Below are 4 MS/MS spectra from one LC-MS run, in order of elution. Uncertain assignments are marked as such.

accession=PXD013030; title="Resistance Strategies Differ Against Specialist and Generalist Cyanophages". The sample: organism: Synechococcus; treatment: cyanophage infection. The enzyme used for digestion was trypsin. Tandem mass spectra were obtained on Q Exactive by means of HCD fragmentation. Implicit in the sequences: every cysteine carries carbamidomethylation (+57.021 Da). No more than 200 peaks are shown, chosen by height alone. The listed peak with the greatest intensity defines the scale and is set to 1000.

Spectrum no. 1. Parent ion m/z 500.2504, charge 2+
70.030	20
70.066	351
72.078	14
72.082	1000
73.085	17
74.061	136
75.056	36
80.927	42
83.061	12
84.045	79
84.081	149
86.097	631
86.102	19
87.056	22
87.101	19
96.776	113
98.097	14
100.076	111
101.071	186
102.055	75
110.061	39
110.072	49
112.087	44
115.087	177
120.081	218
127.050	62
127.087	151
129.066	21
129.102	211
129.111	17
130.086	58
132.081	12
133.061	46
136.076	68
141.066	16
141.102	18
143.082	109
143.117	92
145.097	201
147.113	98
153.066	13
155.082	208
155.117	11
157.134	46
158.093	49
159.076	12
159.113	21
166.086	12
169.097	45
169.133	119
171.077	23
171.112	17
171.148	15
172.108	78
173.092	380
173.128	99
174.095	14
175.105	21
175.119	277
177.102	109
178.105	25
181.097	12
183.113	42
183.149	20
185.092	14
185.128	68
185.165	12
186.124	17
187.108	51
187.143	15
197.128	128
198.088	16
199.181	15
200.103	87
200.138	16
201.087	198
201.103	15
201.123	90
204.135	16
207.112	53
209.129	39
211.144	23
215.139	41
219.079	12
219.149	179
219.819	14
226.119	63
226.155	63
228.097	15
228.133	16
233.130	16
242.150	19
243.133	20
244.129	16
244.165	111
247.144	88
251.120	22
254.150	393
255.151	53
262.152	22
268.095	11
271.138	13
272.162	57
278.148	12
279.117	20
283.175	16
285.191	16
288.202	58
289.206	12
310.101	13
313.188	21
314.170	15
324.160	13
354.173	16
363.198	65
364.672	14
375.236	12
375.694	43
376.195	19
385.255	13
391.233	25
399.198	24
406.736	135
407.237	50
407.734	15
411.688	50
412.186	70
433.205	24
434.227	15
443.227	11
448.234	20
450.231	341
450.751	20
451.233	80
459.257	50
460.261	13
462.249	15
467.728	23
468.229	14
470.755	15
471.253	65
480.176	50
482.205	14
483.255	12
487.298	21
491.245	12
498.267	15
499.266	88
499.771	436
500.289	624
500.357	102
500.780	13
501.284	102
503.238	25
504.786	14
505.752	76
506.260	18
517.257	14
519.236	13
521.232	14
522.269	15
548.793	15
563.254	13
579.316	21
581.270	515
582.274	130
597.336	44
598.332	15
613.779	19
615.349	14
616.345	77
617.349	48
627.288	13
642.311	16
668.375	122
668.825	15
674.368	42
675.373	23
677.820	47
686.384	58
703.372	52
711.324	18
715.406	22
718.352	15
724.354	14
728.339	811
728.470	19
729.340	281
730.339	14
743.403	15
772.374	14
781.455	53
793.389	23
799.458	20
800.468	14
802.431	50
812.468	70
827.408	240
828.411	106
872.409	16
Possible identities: {"ATVFMSTSR": "confident"}
Molecular formula: C42H70N12O14S
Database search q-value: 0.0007
Matched peaks:
imm. V: 72.082
imm. V 13C: 73.085
imm. T: 74.061
imm. R-NH3: 112.087
imm. F: 120.081
a2: 145.097
b2-H2O: 155.082
y1-NH3: 158.093
b2: 173.092
int(TV-CO): 173.128
b2 13C: 174.095
y1: 175.119
int(TV-H2O): 183.113
int(TV): 201.123
int(MS): 219.079
int(VF-CO): 219.149
a3: 244.165
int(VF): 247.144
int(FM-CO): 251.120
b3-H2O: 254.150
b3-H2O 13C: 255.151
y2: 262.152
b3: 272.162
int(FM): 279.117
y3: 363.198
y6++: 364.672
y4-NH3: 433.205
y4: 450.231
y4 13C: 451.233
precursor-H2O++: 491.245
y5: 581.270
y5 13C: 582.274
y6: 728.339
y6 13C: 729.340
y6 13C2: 730.339
y7: 827.408
y7 13C: 828.411

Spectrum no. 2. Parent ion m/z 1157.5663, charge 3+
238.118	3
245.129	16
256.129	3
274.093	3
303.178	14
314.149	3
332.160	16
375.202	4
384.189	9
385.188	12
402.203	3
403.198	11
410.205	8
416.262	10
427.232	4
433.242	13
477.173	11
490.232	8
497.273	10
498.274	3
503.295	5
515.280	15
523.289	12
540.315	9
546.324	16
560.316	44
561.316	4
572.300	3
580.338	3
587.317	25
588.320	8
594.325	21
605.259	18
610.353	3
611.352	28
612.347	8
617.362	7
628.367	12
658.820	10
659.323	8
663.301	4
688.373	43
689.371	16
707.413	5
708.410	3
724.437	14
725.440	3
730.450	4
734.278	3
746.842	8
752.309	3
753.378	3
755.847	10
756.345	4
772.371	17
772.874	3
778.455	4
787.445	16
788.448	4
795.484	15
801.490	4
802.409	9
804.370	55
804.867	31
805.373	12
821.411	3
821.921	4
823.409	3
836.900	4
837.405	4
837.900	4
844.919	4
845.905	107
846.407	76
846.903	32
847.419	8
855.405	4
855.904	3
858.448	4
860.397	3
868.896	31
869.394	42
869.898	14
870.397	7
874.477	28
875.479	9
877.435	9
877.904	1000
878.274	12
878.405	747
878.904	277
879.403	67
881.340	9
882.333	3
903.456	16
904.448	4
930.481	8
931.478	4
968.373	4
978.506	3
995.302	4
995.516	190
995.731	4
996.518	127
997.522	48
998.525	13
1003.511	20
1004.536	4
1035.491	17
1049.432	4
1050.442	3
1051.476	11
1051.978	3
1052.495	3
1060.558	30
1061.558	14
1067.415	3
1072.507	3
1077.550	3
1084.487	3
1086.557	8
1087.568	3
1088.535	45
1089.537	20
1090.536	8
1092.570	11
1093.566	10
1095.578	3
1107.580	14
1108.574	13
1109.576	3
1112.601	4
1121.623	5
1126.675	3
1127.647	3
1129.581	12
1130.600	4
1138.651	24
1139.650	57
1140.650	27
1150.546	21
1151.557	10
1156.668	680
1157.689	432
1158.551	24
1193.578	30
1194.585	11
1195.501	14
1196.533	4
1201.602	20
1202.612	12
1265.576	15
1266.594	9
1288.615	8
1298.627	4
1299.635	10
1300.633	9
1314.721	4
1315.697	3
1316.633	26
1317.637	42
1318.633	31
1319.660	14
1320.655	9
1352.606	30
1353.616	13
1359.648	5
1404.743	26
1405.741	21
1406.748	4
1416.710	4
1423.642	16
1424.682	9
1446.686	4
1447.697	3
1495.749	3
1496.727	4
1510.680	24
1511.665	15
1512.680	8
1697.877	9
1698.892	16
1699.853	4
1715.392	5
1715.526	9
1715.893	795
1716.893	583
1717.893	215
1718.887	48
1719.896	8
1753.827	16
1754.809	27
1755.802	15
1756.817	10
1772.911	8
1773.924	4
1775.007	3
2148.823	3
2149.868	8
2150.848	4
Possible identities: {"(ac)-MKSVITTVVGAADSASRFPSASDM(ox)ESVQGSIQR": "leaning", "MK(ac)SVITTVVGAADSASRFPSASDM(ox)ESVQGSIQR": "doubtful"}
Positional isomers that this scan does not fully resolve.
Matched peaks (first sequence):
int(PSA-H2O): 238.118
int(FP): 245.129
int(PSA): 256.129
y2: 303.178
int(FPS-H2O): 314.149
int(FPS): 332.160
int(FPSA): 403.198
y3: 416.262
y4: 503.295
y5: 560.316
y5 13C: 561.316
y6: 688.373
y6 13C: 689.371
y14-H2O++: 746.842
y14++: 755.847
y14++ 13C: 756.345
y15-CH4SO++: 772.371
y15-CH4SO++ 13C: 772.874
y7: 787.445
y7 13C: 788.448
y15++: 804.370
y15++ 13C: 804.867
y15++ 13C2: 805.373
y16-CH4SO++: 845.905
y16-CH4SO++ 13C: 846.407
y16-CH4SO++ 13C2: 846.903
y16-H2O++: 868.896
y16-NH3++: 869.394
y16-NH3++ 13C: 869.898
y16-NH3++ 13C2: 870.397
y8: 874.477
y8 13C: 875.479
y16++: 877.904
y16++ 13C: 878.405
y16++ 13C2: 878.904
y16++ 13C3: 879.403
y9: 1003.511
y10-CH4SO: 1086.557
y10-CH4SO 13C: 1087.568
b11-NH3: 1112.601
y10: 1150.546
y10 13C: 1151.557
y11: 1265.576
y12-CH4SO: 1288.615
b13: 1315.697
y12: 1352.606
y12 13C: 1353.616
y13-CH4SO: 1359.648
y13: 1423.642
y14-CH4SO: 1446.686
y14-CH4SO 13C: 1447.697
y14: 1510.680
b17-H2O: 1698.892
b17-NH3: 1699.853
y16: 1754.809
y16 13C: 1755.802
y16 13C2: 1756.817

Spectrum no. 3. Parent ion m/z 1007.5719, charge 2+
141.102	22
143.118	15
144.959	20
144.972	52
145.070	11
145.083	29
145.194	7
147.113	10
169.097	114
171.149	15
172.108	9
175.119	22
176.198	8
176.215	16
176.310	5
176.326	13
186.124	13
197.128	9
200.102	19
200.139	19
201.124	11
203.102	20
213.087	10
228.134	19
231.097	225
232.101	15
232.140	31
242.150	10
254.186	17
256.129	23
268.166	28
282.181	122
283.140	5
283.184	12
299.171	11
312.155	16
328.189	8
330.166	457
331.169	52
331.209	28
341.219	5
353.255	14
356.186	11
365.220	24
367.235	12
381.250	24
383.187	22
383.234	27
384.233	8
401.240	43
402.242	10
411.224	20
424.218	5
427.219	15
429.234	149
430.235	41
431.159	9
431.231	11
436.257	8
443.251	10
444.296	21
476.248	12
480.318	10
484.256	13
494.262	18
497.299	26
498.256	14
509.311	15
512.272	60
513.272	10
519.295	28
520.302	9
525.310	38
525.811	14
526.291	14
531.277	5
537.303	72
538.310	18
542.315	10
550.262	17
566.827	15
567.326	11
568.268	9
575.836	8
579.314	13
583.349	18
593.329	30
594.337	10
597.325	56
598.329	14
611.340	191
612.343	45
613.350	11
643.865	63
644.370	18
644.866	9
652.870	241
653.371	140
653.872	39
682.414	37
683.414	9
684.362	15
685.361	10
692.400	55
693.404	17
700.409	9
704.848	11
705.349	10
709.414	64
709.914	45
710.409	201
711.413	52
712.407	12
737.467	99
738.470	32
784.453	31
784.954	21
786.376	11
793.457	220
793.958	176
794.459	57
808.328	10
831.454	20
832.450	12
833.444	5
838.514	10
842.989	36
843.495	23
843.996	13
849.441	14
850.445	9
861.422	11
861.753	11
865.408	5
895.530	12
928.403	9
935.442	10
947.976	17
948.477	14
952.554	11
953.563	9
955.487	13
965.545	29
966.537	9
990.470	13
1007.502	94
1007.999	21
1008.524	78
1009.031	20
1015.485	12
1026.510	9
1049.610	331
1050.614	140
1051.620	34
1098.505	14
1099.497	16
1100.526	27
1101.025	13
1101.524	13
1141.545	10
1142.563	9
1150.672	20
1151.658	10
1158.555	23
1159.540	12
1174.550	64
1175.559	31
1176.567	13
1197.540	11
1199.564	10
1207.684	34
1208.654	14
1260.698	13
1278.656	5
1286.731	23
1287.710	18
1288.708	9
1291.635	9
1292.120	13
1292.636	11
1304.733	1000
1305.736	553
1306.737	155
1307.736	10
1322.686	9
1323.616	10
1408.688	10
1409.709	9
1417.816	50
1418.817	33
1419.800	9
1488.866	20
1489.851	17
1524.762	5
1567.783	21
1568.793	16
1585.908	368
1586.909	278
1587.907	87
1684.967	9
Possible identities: {"TEVVPALPGTPGGTPPVIVGR": "confident"}
Molecular formula: C91H152N24O27
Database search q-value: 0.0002
Matched peaks:
int(PA-CO): 141.102
int(PA): 169.097
y1: 175.119
int(VP): 197.128
a2: 203.102
b2-H2O: 213.087
b2: 231.097
b2 13C: 232.101
y2: 232.140
int(PGT): 256.129
int(VPA): 268.166
int(PAL): 282.181
int(PAL) 13C: 283.184
b3-H2O: 312.155
int(EVV): 328.189
b3: 330.166
b3 13C: 331.169
y3: 331.209
int(VVPA): 367.235
int(VPAL): 381.250
a4: 401.240
a4 13C: 402.242
b4-H2O: 411.224
b4: 429.234
b4 13C: 430.235
int(PALPG): 436.257
y4: 444.296
y11++: 525.310
y11++ 13C: 525.811
b5: 526.291
int(PALPGT): 537.303
int(PALPGT) 13C: 538.310
y12-H2O++: 566.827
y12-H2O++ 13C: 567.326
y12++: 575.836
b6-H2O: 579.314
b6: 597.325
b6 13C: 598.329
y14-H2O++: 643.865
y14-H2O++ 13C: 644.370
y14-H2O++ 13C2: 644.866
y14++: 652.870
y14++ 13C: 653.371
y14++ 13C2: 653.872
a7: 682.414
a7 13C: 683.414
b7-H2O: 692.400
b7-H2O 13C: 693.404
y15-H2O++: 700.409
y15++: 709.414
y15++ 13C: 709.914
b7: 710.409
b7 13C: 711.413
y7: 737.467
y7 13C: 738.470
y17-H2O++: 784.453
y17-H2O++ 13C: 784.954
y17++: 793.457
y17++ 13C: 793.958
y17++ 13C2: 794.459
y8: 838.514
y18++: 842.989
y18++ 13C: 843.495
y18++ 13C2: 843.996
y9: 895.530
y10: 952.554
y10 13C: 953.563
y11: 1049.610
y11 13C: 1050.614
y11 13C2: 1051.620
y13: 1207.684
y14-H2O: 1286.731
y14-NH3: 1287.710
y14-NH3 13C: 1288.708
y14: 1304.733
y14 13C: 1305.736
y14 13C2: 1306.737
y14 13C3: 1307.736
y15: 1417.816
y15 13C: 1418.817
y16: 1488.866
y17: 1585.908
y17 13C: 1586.909
y17 13C2: 1587.907
y18: 1684.967

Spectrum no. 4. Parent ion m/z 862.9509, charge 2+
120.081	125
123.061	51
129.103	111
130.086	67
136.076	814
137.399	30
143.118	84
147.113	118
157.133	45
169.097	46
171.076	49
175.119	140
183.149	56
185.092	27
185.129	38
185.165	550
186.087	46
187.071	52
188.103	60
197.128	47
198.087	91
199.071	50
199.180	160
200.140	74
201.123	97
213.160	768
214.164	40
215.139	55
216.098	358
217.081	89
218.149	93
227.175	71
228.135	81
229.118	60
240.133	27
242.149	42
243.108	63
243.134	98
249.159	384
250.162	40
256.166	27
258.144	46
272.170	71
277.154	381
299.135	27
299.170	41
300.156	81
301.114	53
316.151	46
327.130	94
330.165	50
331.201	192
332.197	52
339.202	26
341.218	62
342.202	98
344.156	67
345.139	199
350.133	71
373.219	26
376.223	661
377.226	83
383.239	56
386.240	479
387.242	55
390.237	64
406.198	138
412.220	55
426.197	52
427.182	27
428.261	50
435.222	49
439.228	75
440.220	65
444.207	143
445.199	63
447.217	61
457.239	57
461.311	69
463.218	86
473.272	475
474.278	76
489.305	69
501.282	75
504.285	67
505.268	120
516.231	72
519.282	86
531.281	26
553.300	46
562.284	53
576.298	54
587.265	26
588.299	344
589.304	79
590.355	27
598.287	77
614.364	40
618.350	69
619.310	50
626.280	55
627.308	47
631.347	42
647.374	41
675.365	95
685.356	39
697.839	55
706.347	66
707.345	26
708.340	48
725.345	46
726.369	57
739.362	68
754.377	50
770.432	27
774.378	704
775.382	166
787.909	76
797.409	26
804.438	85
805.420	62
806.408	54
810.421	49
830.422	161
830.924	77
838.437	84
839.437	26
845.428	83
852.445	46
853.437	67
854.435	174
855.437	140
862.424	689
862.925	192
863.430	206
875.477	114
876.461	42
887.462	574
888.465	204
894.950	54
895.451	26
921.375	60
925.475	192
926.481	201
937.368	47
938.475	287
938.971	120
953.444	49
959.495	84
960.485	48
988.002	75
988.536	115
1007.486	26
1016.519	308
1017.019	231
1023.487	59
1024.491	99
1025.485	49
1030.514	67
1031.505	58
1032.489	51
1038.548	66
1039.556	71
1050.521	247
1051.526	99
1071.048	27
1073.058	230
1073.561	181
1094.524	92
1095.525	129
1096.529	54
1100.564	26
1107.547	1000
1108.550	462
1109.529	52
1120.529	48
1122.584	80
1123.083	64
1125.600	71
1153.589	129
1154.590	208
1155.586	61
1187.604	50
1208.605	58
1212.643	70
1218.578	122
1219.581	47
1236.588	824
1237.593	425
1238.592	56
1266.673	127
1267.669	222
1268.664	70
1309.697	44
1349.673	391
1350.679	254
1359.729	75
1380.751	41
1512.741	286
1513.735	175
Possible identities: {"VLYLEGYLWDSPAAK": "confident"}
Molecular formula: C83H121N17O23
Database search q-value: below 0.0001
Matched peaks:
y1-H2O: 129.103
y1-NH3: 130.086
imm. Y: 136.076
y1: 147.113
int(PA): 169.097
int(SP): 185.092
a2: 185.165
int(EG): 187.071
y2-H2O: 200.140
y2-NH3: 201.123
b2: 213.160
b2 13C: 214.164
int(LE-CO): 215.139
y2: 218.149
int(PAA): 240.133
int(LE): 243.134
int(LY-CO): 249.159
int(LY-CO) 13C: 250.162
int(LY): 277.154
int(LEG): 300.156
int(EGY): 350.133
b3: 376.223
b3 13C: 377.226
y4: 386.240
y4 13C: 387.242
int(LYL): 390.237
int(YLE): 406.198
a4: 461.311
int(YLEG): 463.218
y5: 473.272
y5 13C: 474.278
b4: 489.305
int(LYLE): 519.282
y6: 588.299
y6 13C: 589.304
a5: 590.355
b5: 618.350
a6: 647.374
b6: 675.365
y7: 774.378
y7 13C: 775.382
b7: 838.437
b7 13C: 839.437
precursor-NH3++: 854.435
y8: 887.462
y8 13C: 888.465
y9: 1050.521
y9 13C: 1051.526
y10: 1107.547
y10 13C: 1108.550
y11-H2O: 1218.578
y11-H2O 13C: 1219.581
y11: 1236.588
y11 13C: 1237.593
y11 13C2: 1238.592
y12: 1349.673
y12 13C: 1350.679
y13: 1512.741
y13 13C: 1513.735
Another precursor seems to contribute: AGNTLLDIAGAVEDHVK, charge 2, m/z 861.95; its peaks: b3 243.108, b4 344.156, y3 383.239, b5 457.239, y5 627.308, y7 797.409, y9 925.475, y11 1153.589, y12 1266.673